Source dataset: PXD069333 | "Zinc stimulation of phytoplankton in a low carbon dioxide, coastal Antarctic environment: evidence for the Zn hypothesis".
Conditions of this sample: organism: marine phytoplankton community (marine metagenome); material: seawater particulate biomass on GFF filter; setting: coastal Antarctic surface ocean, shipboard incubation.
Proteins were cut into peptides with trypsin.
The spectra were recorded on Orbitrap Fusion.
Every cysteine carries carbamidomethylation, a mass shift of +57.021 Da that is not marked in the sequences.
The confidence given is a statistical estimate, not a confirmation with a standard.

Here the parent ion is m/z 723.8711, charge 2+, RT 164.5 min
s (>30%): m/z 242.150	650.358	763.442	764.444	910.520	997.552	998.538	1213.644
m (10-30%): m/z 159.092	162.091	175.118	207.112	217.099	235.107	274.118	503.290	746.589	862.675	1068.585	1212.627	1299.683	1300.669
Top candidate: FSGSASFIFSQLR (prob. 99%)
Precursor error: -1.8 ppm | Explained intensity: 68% | Bonds covered: 9 of 12 | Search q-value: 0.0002 | Measured neutral mass: 1445.728 Da
Annotated peaks:
- y8, 997.55
- y5, 650.36
- y6, 763.44
- y7, 910.52
- QL internal, 242.15
- y11, 1212.63
- y4, 503.29
- b2, 235.11
- y1, 175.12
- y12, 1299.68
- a2, 207.11
- y9, 1068.59
- b3-H2O, 274.12
- b2-H2O, 217.10